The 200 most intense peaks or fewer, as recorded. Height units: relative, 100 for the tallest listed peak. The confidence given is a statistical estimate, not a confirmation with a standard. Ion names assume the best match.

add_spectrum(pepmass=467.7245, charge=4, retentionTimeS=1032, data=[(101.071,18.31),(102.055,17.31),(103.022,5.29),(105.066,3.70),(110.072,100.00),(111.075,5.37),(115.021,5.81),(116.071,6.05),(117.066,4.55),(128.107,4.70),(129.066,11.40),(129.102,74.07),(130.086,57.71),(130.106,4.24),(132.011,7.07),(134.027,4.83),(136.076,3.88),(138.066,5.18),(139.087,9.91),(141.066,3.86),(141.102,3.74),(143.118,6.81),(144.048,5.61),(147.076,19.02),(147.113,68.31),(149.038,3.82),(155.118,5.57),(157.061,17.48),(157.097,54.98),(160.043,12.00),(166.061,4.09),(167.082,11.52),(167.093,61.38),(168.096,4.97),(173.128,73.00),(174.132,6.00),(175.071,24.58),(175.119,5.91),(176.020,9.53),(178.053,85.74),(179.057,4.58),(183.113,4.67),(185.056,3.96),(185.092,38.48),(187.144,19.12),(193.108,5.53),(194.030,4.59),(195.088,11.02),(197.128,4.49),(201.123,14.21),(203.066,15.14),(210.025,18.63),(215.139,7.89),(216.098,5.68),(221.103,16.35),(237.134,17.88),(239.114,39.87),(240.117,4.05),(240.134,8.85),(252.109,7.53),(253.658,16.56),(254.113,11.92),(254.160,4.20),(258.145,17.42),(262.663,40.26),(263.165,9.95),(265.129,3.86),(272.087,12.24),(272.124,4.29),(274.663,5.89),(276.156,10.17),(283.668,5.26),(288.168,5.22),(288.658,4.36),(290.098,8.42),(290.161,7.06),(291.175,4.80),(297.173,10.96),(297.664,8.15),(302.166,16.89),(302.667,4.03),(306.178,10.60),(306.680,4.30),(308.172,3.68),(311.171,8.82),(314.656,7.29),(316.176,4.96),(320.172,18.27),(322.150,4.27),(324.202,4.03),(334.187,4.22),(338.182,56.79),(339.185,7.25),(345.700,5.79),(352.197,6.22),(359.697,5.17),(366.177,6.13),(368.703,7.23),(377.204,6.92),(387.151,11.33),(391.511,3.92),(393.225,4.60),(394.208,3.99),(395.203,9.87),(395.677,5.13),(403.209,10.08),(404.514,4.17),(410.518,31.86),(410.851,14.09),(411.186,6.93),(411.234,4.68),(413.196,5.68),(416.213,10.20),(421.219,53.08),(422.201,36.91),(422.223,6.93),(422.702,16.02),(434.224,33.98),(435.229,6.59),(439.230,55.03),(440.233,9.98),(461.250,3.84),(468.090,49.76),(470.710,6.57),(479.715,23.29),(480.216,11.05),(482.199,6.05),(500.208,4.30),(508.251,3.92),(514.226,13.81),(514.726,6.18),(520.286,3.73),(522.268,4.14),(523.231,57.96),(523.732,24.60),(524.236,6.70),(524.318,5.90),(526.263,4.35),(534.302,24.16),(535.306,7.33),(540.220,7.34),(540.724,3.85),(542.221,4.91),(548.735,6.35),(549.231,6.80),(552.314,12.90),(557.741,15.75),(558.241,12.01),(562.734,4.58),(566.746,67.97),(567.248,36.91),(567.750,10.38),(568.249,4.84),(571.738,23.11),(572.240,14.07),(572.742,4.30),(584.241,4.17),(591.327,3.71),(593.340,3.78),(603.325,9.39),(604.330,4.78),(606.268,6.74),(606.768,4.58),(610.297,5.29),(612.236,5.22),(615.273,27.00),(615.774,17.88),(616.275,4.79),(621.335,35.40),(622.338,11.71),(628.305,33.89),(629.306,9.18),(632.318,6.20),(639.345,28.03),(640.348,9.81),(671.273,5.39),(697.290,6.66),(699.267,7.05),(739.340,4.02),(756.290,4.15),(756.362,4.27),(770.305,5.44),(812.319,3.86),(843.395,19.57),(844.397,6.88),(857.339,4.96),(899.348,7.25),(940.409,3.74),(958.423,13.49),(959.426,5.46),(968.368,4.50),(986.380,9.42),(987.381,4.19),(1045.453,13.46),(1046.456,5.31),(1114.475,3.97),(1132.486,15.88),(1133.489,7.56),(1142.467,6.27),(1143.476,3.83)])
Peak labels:
110.072 immonium H
129.102 y(1)-H2O
173.128 a(2)
147.113 y(1)
566.746 y(10)++
523.231 y(9)++
130.086 y(1)-NH3
338.182 b(3)
439.230 b(4)
157.097 SP-CO internal
421.219 b(4)-H2O
239.114 HT internal
185.092 SP internal
422.201 y(7)++
567.248 y(10)++ iso1
621.335 b(6)-H2O
434.224 y(4)
628.305 y(5)
410.518 y(11)+++
639.345 b(6)
615.273 y(11)++
523.732 y(9)++ iso1
175.071 SS internal
534.302 b(5)-H2O
479.715 y(8)++
843.395 y(7)
187.144 TL-CO internal
147.076 SS-CO internal
101.071 immonium Q
237.134 VH internal
615.774 y(11)++ iso1
157.061 SS-H2O internal
258.145 y(2)-H2O
102.055 immonium E
221.103 HT-H2O internal
422.702 y(7)++ iso1
1132.486 y(10)
557.741 y(10)-H2O++
203.066 SD internal
201.123 b(2)
410.851 y(11)+++ iso1
514.226 y(9)-H2O++
958.423 y(8)
1045.453 y(9)
552.314 b(5)
272.087 SSD-H2O internal
558.241 y(10)-H2O++ iso1
254.113 SPS-H2O internal
622.338 b(6)-H2O iso1
167.082 SP-H2O internal
387.151 PSSD internal
480.216 y(8)++ iso1
567.750 y(10)++ iso2
416.213 y(4)-H2O
276.156 y(2)
440.233 b(4) iso1
640.348 b(6) iso1
629.306 y(5) iso1
311.171 b(6)-H2O++
290.098 SSD internal
215.139 TL internal
1133.489 y(10) iso1
252.109 H[+57.0215]G internal
535.306 b(5)-H2O iso1
314.656 y(5)++
339.185 b(3) iso1
368.703 b(7)++
411.186 y(11)+++ iso2
422.223 b(4)-H2O iso1
377.204 y(3)
844.397 y(7) iso1
606.268 y(11)-H2O++
524.236 y(9)++ iso2
435.229 y(4) iso1
470.710 y(8)-H2O++
352.197 HTL internal
514.726 y(9)-H2O++ iso1
482.199 H[+57.0215]GTE internal
174.132 a(2) iso1
524.318 a(5)
413.196 y(7)-H2O++
216.098 SQ internal
959.426 y(8) iso1
111.075 immonium H iso1
1046.456 y(9) iso1
610.297 y(5)-H2O
359.697 b(7)-H2O++
568.249 y(10)++ iso3
616.275 y(11)++ iso2
411.234 a(4)
183.113 b(2)-H2O
606.768 y(11)-H2O++ iso1
197.128 TL-H2O internal
272.124 SPS internal
756.362 y(6)
130.106 y(1)-H2O iso1
334.187 HTL-H2O internal
240.117 HT internal iso1
739.340 y(6)-NH3
1114.475 y(10)-H2O
185.056 SD-H2O internal
940.409 y(8)-H2O
Putative IDs:
* TVHTLSPSSDSQH[+57.0215]GTEK (probable, 90%)
Share of listed intensity explained: 69%; Bond coverage: 15 of 16; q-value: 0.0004

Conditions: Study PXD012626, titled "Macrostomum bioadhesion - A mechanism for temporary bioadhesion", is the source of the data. The origin of the sample is Macrostomum lignano. Experimental condition: strain: DV1; material: adhesive footprints. Proteins were digested with trypsin. Spectra were recorded on Q Exactive using HCD fragmentation.